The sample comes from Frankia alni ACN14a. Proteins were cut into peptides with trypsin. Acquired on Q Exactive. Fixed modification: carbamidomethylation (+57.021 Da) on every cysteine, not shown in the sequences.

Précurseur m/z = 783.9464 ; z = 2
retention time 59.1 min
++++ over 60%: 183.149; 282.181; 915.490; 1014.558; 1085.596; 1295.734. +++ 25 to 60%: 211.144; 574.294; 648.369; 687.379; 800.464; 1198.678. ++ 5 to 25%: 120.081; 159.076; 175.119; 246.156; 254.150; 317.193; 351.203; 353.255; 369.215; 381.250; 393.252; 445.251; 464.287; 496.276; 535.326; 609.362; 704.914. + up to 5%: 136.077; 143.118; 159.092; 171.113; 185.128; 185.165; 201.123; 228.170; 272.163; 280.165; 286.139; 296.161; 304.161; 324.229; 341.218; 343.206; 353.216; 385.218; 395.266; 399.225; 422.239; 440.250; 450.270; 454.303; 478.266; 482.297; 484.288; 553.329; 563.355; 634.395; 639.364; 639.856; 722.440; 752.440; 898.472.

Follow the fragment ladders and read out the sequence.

Precursor record: m/z 783.9464 | charge 2+ | neutral mass 1565.878 Da.

y series | from C-terminus | start H2O + H+ (19.018):
y1 175.119: +156.101 = R
y2 246.156: +71.037 = A
y3 317.193: +71.037 = A
y4 445.251: +128.058 = Q
y5 574.294: +129.043 = E
y6 687.379: +113.085 = L/I
y7 800.464: +113.085 = L/I
y8 915.490: +115.026 = D
y9 1014.558: +99.068 = V
y10 1085.596: +71.038 = A
y11 1198.678: +113.082 = L/I
y12 1295.734: +97.056 = P
From the last y ion to the intact peptide (MH+): 271.15 = an unread stretch

The b ions, taken from the N-terminus, build up from a proton (1.007):
b2 159.076: +158.069 = a mass that would fit A + S, or G + T
b3 272.163: +113.087 = L/I
b4 369.215: +97.052 = P
b5 482.297: +113.082 = L/I
b6 553.329: +71.032 = A

That gives [158.069]LPLAVDLLEQAAR; these steps do not settle the rest. L is written for L/I.

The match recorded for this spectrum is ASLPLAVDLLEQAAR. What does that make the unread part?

The gap of 158.069 is AS, calculated 158.069.
Total: 1565.878 Da calculated, 1565.878 Da from the precursor.

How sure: 99%
Fragment annotation: 175.119 (y1 +R), 246.156 (y2 +A), 317.193 (y3 +A), 445.251 (y4 +Q), 574.294 (y5 +E), 687.379 (y6 +L), 800.464 (y7 +L), 915.490 (y8 +D), 1014.558 (y9 +V), 1085.596 (y10 +A), 1198.678 (y11 +L), 1295.734 (y12 +P), 648.369 (y12++), 704.914 (y13++ +L), 159.076 (b2 +AS), 272.163 (b3 +L), 369.215 (b4 +P), 482.297 (b5 +L), 553.329 (b6 +A), 898.472 (y8-NH3), 639.364 (y12-H2O++), 639.856 (y12-NH3++), 254.150 (b3-H2O), 351.203 (b4-H2O), 464.287 (b5-H2O), 535.326 (b6-H2O), 634.395 (b7-H2O), 341.218 (a4), 454.303 (a5), 143.118 (internal AV-CO), 171.113 (internal AV), 183.149 (internal LP-CO), 185.128 (internal LA), 201.123 (internal SL), 211.144 (internal LP), 282.181 (internal PLA), 286.139 (internal AVD), 324.229 (internal LPL), 381.250 (internal PLAV), 395.266 (internal LPLA), 399.225 (internal LAVD), 496.276 (internal PLAVD), 609.362 (internal PLAVDL)